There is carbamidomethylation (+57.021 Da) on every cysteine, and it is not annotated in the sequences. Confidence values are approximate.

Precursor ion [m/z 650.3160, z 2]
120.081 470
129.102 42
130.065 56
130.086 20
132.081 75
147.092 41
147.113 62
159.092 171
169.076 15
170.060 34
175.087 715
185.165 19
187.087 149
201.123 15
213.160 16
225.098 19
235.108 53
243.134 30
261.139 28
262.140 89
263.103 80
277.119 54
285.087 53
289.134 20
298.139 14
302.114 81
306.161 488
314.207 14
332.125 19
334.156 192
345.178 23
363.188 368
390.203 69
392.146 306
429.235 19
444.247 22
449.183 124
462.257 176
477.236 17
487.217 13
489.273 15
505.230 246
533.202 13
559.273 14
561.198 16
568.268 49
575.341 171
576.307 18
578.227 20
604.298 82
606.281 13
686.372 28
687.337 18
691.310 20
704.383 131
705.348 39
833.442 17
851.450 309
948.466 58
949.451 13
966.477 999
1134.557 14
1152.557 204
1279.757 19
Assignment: FWDFELVTDK
Conf.: high, 99%
PTMs: none; Formula: C63H86N12O18; Calculated monoisotopic mass: 1298.6183 Da; Error: -0.7 ppm; Bond coverage: 9 of 9; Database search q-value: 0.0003; Protein match: WD repeat-containing protein 3 (Wdr3, Q8BHB4); Residues: 521-530; Measured neutral mass: 1298.617 Da
Peak labels: y8 at 966.477, a2 at 306.161, Imm-F at 120.081, y3 at 363.188, y7 at 851.450, DFE internal at 392.146, DFEL internal at 505.230, y9 at 1152.557, b2 at 334.156, y4 at 462.257, y5 at 575.341, Imm-W at 159.092, y6 at 704.383, b3 at 449.183, y2 at 262.140, WD internal at 302.114, DF internal at 263.103, FEL internal at 390.203, y1 at 147.113, y8-H2O at 948.466, FE internal at 277.119, DF-CO internal at 235.108, y9-NH3 2+ at 568.268, y1-H2O at 129.102, EL internal at 243.134, y6-H2O at 686.372, y3-H2O at 345.178, y4-H2O at 444.247, WDFE internal at 578.227, y1-NH3 at 130.086, LVTD internal at 429.235, LV-CO internal at 185.165, y7-H2O at 833.442, LV internal at 213.160, VT internal at 201.123, FELV internal at 489.273, y9-H2O at 1134.557, LVT internal at 314.207, y8-NH3 at 949.451

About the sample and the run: The sample analysed here came from Mus musculus. Sample details: strain: EGFP-SSC cell line; material: spermatogonial stem cell lysate; treatment: H3S10ph peptide bait; time: 48 h differentiation co-culture; extract: biotin-streptavidin peptide pull-down, on-bead digest. Protein digestion was performed with trypsin. The measurements were made on Orbitrap Fusion Lumos. The peak lists were processed by MaxQuant, which moves fragments of known charge to their 1+ m/z.